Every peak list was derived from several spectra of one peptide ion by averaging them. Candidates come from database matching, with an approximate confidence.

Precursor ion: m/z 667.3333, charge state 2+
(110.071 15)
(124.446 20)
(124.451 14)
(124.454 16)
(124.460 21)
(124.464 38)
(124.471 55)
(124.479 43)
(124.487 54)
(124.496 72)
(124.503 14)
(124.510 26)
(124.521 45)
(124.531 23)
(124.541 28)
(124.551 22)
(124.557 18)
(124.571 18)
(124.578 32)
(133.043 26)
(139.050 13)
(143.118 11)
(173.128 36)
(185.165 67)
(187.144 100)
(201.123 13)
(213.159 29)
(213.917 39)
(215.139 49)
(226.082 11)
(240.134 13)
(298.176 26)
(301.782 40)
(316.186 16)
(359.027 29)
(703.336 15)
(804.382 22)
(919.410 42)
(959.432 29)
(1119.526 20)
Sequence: TLTVDTGADNAAGK
Certainty: 0.90
Formula: C54H92N16O23
Explained intensity: 24%
Cleavages seen: 5 of 13
Residues the ladder does not order: T1-L2, G7-K14
Peak identities:
m/z 703.336: y8
m/z 804.382: y9
m/z 919.410: y10
m/z 1119.526: y12
m/z 215.139: b2
m/z 316.186: b3
m/z 298.176: b3-H2O
m/z 187.144: a2

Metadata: The analysed material came from Escherichia coli. Fragmentation was carried out by HCD.